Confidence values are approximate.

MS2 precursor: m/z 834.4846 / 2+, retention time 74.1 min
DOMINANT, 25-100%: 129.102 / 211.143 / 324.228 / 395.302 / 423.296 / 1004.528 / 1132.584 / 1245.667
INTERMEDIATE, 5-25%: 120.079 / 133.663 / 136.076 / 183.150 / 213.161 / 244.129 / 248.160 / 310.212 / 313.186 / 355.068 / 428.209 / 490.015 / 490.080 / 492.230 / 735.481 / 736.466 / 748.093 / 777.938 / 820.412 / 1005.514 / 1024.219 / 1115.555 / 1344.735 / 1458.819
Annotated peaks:
248.160 y2 +KT
492.230 y4 +ED
1004.528 y9
1132.584 y10 +Q
1245.667 y11 +I
1344.735 y12 +V
777.938 y14++ +PL
211.143 b2 +LP
324.228 b3 +L
423.296 b4 +V
735.481 b7 +IQA
1115.555 y10-NH3
183.150 a2
395.302 a4
213.161 int LV
244.129 int DK
310.212 int PLV
313.186 int IQA
Proposed peptide: LPLVIQALTNIEDKT - confident, 99%
Modified residues: none | Elemental formula: C75H130N18O24 | Theoretical neutral mass: 1666.9505 Da | Precursor mass error: +2.5 ppm | Share of listed intensity explained: 74% | Bond coverage: 9 of 14 | Neutral mass: 1666.955 Da | Stretches of unproven order: L8-I11, E12-D13, K14-T15

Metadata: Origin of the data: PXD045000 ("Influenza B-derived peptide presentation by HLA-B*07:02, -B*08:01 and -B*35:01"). The analysed material came from Homo sapiens. Take into account that no protease digestion was applied to these peptides. Instrument = Q Exactive.